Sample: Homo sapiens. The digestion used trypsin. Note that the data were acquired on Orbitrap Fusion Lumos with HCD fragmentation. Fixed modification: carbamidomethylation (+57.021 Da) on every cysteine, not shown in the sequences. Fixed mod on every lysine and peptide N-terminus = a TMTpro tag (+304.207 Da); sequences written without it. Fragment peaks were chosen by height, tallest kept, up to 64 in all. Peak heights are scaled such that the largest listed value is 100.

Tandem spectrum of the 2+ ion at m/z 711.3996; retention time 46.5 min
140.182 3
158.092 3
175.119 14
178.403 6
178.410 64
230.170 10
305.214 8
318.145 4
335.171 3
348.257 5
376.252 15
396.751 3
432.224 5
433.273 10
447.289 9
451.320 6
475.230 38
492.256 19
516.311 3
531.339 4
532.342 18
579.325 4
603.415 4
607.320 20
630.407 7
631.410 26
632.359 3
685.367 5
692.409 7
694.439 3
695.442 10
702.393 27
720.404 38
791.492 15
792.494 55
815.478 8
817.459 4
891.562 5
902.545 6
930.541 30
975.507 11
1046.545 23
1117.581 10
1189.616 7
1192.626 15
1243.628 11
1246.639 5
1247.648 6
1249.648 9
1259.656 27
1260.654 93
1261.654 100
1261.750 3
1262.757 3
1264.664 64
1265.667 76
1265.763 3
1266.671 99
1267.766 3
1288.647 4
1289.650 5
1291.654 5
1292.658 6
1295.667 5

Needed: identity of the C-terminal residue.
R (arginine).

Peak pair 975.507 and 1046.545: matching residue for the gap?
The residue mass of alanine (A) is 71.037, which matches the gap of 71.038.

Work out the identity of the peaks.
158.092 (y1-NH3+); 175.119 (y1+); 305.214 (whole tag); 318.145 (internal PGY); 348.257 (a1+); 376.252 (b1+); 447.289 (b2+); 475.230 (y4-NH3+); 492.256 (y4+); 579.325 (a3+); 607.320 (b3+); 685.367 (y6-NH3+); 692.409 (a4+); 702.393 (y6+); 720.404 (b4+); 815.478 (y7+); 817.459 (b5+); 902.545 (a6+); 930.541 (b6+); 975.507 (y8+); 1046.545 (y9+)

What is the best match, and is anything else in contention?
AACLPLPGYR (0.99)

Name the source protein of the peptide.
Plastin-2 (LCP1, P13796), residues 40 to 49.

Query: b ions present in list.
b1, b2, b3, b4, b5 and b6.

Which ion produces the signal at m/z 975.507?
Ion: y8+. m/z: 975.507. Corresponds to the last 8 residues (CLPLPGYR), charge 1+.

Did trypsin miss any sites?
There are none.